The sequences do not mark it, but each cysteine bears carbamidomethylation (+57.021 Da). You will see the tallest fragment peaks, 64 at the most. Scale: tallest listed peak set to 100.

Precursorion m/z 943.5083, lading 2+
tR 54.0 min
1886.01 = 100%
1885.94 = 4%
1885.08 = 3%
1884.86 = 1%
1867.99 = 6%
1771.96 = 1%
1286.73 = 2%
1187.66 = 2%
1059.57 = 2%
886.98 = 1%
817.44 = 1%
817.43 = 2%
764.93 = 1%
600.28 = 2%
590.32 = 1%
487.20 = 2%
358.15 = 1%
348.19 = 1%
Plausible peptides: {"NGWEIVKEINLLEGSGK": "fairly confident, 90%"}
Mods: none
Elemental formula: C84H136N22O27
Mass error: +4.0 ppm
Backbone bonds with an ion: 9 of 16
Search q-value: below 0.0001
From protein: Aerolysin family beta-barrel pore-forming toxin (D1632_08630, A0A3M7LCF7)
Protein positions: 47-63
Organism: Chryseobacterium nematophagum
Residues whose order the peaks leave open: G2-W3, E8-I9, N10-L11, L12-E13, G14-K17
Fragment ions:
1886.01 = 100% [parent]
1885.94 = 4% [?]
1885.08 = 3% [?]
1884.86 = 1% [?]
1867.99 = 6% [?]
1771.96 = 1% [y16]
1286.73 = 2% [y12]
1187.66 = 2% [y11]
1059.57 = 2% [y10]
886.98 = 1% [?]
817.44 = 1% [y8]
817.43 = 2% [?]
764.93 = 1% [y14^2]
600.28 = 2% [b5]
590.32 = 1% [y6]
487.20 = 2% [b4]
358.15 = 1% [b3]
348.19 = 1% [y4]

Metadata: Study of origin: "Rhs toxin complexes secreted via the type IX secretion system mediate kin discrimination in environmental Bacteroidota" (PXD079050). The sample was obtained from Chryseobacterium nematophagum. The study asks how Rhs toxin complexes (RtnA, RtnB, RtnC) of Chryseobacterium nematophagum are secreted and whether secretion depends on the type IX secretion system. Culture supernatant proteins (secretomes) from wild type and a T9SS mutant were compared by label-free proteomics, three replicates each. Sample conditions: material: culture supernatant (secreted proteins); time: overnight culture; extract: TCA precipitation. enzyme=trypsin. Tandem mass spectra were obtained on timsTOF HT.